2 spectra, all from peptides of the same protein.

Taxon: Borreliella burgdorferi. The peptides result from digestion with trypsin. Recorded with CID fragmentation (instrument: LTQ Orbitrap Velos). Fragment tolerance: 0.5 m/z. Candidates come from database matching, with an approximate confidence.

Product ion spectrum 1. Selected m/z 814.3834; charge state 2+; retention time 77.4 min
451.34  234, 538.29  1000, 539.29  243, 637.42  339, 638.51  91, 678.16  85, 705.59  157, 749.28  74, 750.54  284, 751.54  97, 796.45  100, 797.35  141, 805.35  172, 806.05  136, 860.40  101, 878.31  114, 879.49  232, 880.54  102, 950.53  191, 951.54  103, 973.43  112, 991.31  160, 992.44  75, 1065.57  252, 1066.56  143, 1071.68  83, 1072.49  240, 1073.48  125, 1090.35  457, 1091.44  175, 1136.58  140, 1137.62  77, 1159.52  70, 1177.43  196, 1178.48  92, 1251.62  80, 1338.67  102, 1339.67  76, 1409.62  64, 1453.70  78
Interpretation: SMASDADAELVSYIR
Posterior probability: 99%
Matched peaks: 451.34 -> y3, 538.29 -> y4, 539.29 -> y4 isotope, 637.42 -> y5, 638.51 -> y5 isotope, 678.16 -> b7, 705.59 -> y13 2+, 749.28 -> b8, 750.54 -> y6, 751.54 -> y6 isotope, 805.35 -> precursor-H2O 2+, 860.40 -> b9-H2O, 878.31 -> b9, 879.49 -> y7, 880.54 -> y7 isotope, 950.53 -> y8, 951.54 -> y8 isotope, 973.43 -> b10-H2O, 991.31 -> b10, 992.44 -> b10 isotope, 1065.57 -> y9, 1066.56 -> y9 isotope, 1072.49 -> b11-H2O, 1073.48 -> b11-H2O isotope, 1090.35 -> b11, 1091.44 -> b11 isotope, 1136.58 -> y10, 1137.62 -> y10 isotope, 1159.52 -> b12-H2O, 1177.43 -> b12, 1178.48 -> b12 isotope, 1251.62 -> y11, 1338.67 -> y12, 1339.67 -> y12 isotope, 1409.62 -> y13, 1453.70 -> b14

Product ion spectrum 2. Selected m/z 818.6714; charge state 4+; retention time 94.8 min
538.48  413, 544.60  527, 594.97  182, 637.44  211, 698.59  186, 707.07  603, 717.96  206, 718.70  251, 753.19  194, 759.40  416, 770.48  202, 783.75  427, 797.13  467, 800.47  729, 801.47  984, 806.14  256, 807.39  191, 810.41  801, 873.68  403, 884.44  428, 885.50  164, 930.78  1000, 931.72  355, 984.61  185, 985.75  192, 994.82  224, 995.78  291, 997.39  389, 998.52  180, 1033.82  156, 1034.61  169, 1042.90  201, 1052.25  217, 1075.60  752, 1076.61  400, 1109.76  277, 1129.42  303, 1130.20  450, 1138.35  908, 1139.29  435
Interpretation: NGEKVEINIGDNENDPVFVIPDILPHLDR
Posterior probability: 99%
Matched peaks: 544.60 -> y14 3+, 594.97 -> y10 2+, 637.44 -> y5, 707.07 -> b13 2+, 717.96 -> y12 2+, 759.40 -> y20 3+, 770.48 -> b7, 797.13 -> y21 3+, 873.68 -> y15 2+, 884.44 -> b8, 885.50 -> b8 isotope, 930.78 -> y16 2+, 997.39 -> b9, 998.52 -> b9 isotope, 1042.90 -> b19 2+ or y18-H2O 2+, 1052.25 -> y18 2+, 1075.60 -> y9, 1076.61 -> y9 isotope, 1109.76 -> y19 2+, 1138.35 -> y20 2+

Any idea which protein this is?
Probable M18 family aminopeptidase 1 (apeA, P0C925).

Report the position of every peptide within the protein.
NGEKVEINIGDNENDPVFVIPDILPHLDR (145-173), SMASDADAELVSYIR (372-386).

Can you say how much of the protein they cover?
10%, that is 44 of 458 residues.